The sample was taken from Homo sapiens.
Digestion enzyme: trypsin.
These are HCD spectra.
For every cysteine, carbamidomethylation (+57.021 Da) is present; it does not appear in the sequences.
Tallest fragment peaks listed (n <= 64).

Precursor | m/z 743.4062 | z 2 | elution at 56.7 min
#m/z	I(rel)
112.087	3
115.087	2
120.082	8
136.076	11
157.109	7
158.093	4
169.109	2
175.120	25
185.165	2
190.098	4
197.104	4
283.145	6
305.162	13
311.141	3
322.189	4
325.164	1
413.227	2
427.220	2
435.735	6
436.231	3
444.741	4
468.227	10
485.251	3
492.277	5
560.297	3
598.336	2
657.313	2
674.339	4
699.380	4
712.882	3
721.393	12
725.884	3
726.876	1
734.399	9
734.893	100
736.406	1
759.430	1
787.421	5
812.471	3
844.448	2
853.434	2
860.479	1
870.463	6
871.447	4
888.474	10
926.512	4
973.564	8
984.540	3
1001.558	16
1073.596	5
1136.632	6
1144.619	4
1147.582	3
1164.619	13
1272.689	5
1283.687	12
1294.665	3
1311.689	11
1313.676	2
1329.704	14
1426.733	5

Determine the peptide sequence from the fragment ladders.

The precursor m/z of 743.4062 at charge 2+ translates to a neutral mass of 1484.798 Da.

y fragments, read from the C-terminus, starting with one water and one proton (19.018):
y1 175.120: +156.102 = R
y2 322.189: +147.069 = F
y3 485.251: +163.062 = Y
y4 598.336: +113.085 = L/I
y5 699.380: +101.044 = T
y6 812.471: +113.091 = L/I
y7 926.512: +114.041 = N
y9 1144.619: +218.107 = a mass that would fit A + F
y10 1272.689: +128.070 = Q
y11 1329.704: +57.015 = G
What remains between the final y ion and the whole peptide (MH+)? 156.10 = R

b ladder as read from the N-terminus, with a proton (1.007) as the base:
b(n) 413.227: +412.220 = a gap of unknown composition
b(n) 560.297: +147.070 = F
b(n) 674.339: +114.042 = N
b(n) 787.421: +113.082 = L/I
b(n) 888.474: +101.053 = T
b(n) 1001.558: +113.084 = L/I
b(n) 1164.619: +163.061 = Y
b(n) 1311.689: +147.070 = F
From the final b ion to the full peptide (MH+, water subtracted): 156.11 = R

The complement of y 1144.619 lies 71.03 from b 413.227: A

With a calculated mass of 1484.789 Da, RGQAFNLTLYFR is the matched peptide. Telling L from I takes more than these masses.

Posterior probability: 99%
Marked peaks: 112.087: imm(R-NH3); 120.082: imm(F); 136.076: imm(Y); 157.109: y1-H2O; 158.093: y1-NH3; 175.120: y1; 197.104: b2-NH3; 283.145: int(YF-CO); 305.162: y2-NH3; 311.141: int(YF); 322.189: y2; 325.164: b3-NH3; 413.227: b4; 435.735: b8-H2O++; 436.231: b8-NH3++; 444.741: b8++; 468.227: y3-NH3; 485.251: y3; 492.277: b9-H2O++; 560.297: b5; 598.336: y4; 657.313: b6-NH3; 674.339: b6; 699.380: y5; 734.399: parent-H2O++; 734.893: parent-NH3++; 759.430: a7; 787.421: b7; 812.471: y6; 860.479: a8; 870.463: b8-H2O; 871.447: b8-NH3; 888.474: b8; 926.512: y7; 973.564: a9; 984.540: b9-NH3; 1001.558: b9; 1136.632: a10; 1144.619: y9; 1147.582: b10-NH3; 1164.619: b10; 1272.689: y10; 1283.687: a11; 1294.665: b11-NH3; 1311.689: b11; 1329.704: y11